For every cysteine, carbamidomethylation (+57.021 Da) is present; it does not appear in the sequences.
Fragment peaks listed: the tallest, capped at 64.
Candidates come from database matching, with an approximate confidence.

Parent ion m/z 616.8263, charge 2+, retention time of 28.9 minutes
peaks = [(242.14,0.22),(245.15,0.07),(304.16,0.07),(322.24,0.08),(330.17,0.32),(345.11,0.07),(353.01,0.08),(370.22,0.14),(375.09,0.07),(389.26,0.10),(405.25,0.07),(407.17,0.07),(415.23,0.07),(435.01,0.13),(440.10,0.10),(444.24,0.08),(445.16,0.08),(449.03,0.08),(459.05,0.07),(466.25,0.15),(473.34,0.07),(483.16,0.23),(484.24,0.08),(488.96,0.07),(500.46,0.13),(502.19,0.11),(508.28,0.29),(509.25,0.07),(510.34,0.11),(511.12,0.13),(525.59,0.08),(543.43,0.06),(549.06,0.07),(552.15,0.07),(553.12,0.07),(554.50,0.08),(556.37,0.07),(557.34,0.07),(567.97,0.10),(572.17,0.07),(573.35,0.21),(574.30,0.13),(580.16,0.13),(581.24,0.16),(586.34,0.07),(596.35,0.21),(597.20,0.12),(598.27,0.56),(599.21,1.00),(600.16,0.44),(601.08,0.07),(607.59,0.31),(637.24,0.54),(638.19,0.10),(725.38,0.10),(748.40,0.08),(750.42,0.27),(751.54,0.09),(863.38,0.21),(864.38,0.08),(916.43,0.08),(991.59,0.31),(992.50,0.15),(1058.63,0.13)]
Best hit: LQQLLEWM(+15.99)R
Reliability: almost certain, 99%
Calculated mass: 1231.6383 Da
Precursor error: -0.2 ppm
Share of listed intensity explained: 40%
Cleavages seen: 7 of 8
Order not fixed by the main ion series: L1-Q2
Fragment matches: 242.14 b2; 304.16 y2-H2O; 322.24 y2; 370.22 b3; 466.25 b4-NH3; 483.16 b4; 484.24 b4 isotope; 508.28 y3; 509.25 y3 isotope; 596.35 b5; 607.59 p-H2O^2; 637.24 y4; 638.19 y4 isotope; 725.38 b6; 750.42 y5; 751.54 y5 isotope; 863.38 y6; 864.38 y6 isotope; 991.59 y7; 992.50 y7 isotope; 1058.63 b8

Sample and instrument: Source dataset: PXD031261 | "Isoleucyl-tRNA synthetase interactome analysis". The sample was sourced from Homo sapiens. The sample: strain: HEK293T; material: cells (anti-Flag affinity purification eluate); treatment: bait: Flag-tagged IARS1 construct; extract: anti-Flag immunoprecipitation, in-gel trypsin digest. Digested with trypsin. Run on Orbitrap Fusion Lumos. The fragment scans are low resolution (about ±0.5 m/z).